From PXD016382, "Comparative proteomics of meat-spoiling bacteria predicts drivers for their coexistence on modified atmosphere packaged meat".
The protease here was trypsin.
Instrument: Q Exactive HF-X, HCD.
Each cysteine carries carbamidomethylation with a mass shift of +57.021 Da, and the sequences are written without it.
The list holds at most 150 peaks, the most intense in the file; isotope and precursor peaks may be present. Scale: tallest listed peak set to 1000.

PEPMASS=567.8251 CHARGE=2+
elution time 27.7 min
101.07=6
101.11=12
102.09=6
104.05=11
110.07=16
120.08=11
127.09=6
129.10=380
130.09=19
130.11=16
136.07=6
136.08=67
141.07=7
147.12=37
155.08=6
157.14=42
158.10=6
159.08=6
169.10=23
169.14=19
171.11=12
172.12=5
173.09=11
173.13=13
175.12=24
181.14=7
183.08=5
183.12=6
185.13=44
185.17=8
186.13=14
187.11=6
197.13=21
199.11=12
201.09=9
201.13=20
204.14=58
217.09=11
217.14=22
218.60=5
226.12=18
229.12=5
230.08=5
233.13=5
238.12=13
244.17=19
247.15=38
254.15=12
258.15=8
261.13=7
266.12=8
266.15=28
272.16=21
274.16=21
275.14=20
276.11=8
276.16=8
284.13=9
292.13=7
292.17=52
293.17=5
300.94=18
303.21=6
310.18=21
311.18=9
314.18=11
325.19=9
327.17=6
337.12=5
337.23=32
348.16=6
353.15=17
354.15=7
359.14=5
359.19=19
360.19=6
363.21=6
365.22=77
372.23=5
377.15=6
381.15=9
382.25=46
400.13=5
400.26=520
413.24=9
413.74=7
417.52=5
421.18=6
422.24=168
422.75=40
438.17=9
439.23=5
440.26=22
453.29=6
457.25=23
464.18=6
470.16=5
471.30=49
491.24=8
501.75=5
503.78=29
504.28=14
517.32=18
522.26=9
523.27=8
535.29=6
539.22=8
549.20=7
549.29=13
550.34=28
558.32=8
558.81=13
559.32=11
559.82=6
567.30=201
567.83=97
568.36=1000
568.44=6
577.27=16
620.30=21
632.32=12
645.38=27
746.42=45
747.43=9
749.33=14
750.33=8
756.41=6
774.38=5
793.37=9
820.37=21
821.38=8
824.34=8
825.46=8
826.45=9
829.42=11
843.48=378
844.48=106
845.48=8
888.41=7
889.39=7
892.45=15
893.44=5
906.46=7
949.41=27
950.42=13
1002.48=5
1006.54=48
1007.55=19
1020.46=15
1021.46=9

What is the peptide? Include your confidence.
KYPTQTQLR, 98%

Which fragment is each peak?
175.12 y1+, 517.32 y4+, 645.38 y5+, 746.42 y6+, 843.48 y7+, 422.24 y7++, 1006.54 y8+, 503.78 y8++, 292.17 b2+, 158.10 y1-NH3+, 825.46 y7-H2O+, 826.45 y7-NH3+, 413.24 y7-H2O++, 274.16 b2-H2O+, 275.14 b2-NH3+, 101.11 a1+, 567.83 p++, 327.17 internal-PTQ, 101.07 imm(Q), 136.08 imm(Y), 293.17 b2+ iso1, 413.74 y7-H2O++ iso1, 422.75 y7++ iso1, 504.28 y8++ iso1, 747.43 y6+ iso1, 844.48 y7+ iso1, 1007.55 y8+ iso1

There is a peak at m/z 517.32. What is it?
m/z 517.32, ion y4+, the last 4 residues (TQLR), charge 1+.

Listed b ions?
b2.